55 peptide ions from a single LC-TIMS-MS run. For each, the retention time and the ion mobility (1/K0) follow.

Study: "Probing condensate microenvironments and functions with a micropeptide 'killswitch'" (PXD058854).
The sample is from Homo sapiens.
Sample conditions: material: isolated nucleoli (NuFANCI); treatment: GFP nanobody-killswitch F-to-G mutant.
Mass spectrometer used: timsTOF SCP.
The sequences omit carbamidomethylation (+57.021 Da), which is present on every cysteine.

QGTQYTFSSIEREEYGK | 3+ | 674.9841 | 30.3 min | 0.926
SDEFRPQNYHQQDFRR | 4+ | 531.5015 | 18.3 min | 0.769
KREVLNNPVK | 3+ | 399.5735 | 13.0 min | 0.720
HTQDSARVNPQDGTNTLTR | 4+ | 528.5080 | 15.3 min | 0.833
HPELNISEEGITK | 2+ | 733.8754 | 27.0 min | 1.007
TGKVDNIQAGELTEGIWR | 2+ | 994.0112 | 39.5 min | 1.162
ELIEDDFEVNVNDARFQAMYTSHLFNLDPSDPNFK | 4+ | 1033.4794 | 58.1 min | 1.033
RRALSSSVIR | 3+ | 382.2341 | 13.5 min | 0.754
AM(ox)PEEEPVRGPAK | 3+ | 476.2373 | 13.0 min | 0.774
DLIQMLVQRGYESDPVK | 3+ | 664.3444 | 52.7 min | 0.917
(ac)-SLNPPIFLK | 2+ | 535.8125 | 51.2 min | 0.951
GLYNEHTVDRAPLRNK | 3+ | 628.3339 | 17.4 min | 0.879
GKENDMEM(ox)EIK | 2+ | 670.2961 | 14.8 min | 0.950
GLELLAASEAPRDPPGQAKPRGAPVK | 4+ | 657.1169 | 29.5 min | 0.966
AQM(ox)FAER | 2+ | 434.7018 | 12.4 min | 0.776
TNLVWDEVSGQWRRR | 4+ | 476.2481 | 37.9 min | 0.732
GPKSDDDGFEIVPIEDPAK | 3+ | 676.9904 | 39.6 min | 0.856
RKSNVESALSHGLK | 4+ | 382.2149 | 16.2 min | 0.702
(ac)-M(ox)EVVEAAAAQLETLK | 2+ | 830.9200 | 61.5 min | 1.172
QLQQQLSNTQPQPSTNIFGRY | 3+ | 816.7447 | 39.8 min | 0.952
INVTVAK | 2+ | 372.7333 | 17.8 min | 0.714
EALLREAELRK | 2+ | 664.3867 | 21.7 min | 0.969
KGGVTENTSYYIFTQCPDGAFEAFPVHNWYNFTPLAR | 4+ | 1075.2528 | 58.8 min | 1.041
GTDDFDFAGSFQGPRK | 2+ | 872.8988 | 35.4 min | 1.085
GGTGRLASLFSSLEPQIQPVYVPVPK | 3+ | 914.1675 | 57.2 min | 1.008
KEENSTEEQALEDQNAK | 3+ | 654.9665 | 14.2 min | 0.915
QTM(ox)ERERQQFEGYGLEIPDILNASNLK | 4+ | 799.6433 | 50.1 min | 1.014
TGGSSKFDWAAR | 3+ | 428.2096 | 22.0 min | 0.741
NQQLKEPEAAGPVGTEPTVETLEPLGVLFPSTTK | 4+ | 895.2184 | 55.8 min | 1.082
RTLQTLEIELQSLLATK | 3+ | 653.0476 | 57.9 min | 0.900
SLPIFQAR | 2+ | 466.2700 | 35.9 min | 0.811
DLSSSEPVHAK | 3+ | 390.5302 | 14.4 min | 0.731
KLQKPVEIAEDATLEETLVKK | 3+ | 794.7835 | 35.9 min | 1.041
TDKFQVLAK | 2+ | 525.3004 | 21.3 min | 0.871
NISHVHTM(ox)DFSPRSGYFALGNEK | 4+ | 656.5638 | 30.9 min | 0.931
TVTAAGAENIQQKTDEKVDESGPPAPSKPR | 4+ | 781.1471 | 21.0 min | 0.974
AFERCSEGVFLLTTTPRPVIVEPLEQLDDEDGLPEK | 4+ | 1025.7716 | 55.4 min | 1.002
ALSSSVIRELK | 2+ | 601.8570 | 28.6 min | 0.957
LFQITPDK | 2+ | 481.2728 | 31.1 min | 0.793
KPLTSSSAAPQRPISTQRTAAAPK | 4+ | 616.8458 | 14.8 min | 0.906
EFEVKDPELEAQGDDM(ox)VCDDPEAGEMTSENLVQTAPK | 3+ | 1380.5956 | 40.0 min | 1.213
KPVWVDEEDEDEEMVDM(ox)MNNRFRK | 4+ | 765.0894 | 39.1 min | 0.938
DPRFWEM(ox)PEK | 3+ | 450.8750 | 27.2 min | 0.716
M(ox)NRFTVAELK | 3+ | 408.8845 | 25.2 min | 0.743
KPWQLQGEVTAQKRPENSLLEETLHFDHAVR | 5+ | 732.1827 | 40.0 min | 0.972
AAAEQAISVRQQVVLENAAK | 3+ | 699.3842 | 30.2 min | 0.950
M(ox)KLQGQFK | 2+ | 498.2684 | 12.8 min | 0.830
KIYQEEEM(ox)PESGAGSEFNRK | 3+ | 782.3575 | 17.8 min | 1.006
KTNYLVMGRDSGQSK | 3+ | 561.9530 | 16.8 min | 0.845
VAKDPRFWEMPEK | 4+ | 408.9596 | 29.1 min | 0.677
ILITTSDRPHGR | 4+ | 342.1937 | 16.2 min | 0.675
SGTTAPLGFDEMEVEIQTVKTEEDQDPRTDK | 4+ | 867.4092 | 45.7 min | 1.007
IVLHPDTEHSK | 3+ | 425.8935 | 13.4 min | 0.747
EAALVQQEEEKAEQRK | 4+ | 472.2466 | 18.1 min | 0.768
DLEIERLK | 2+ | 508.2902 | 27.5 min | 0.855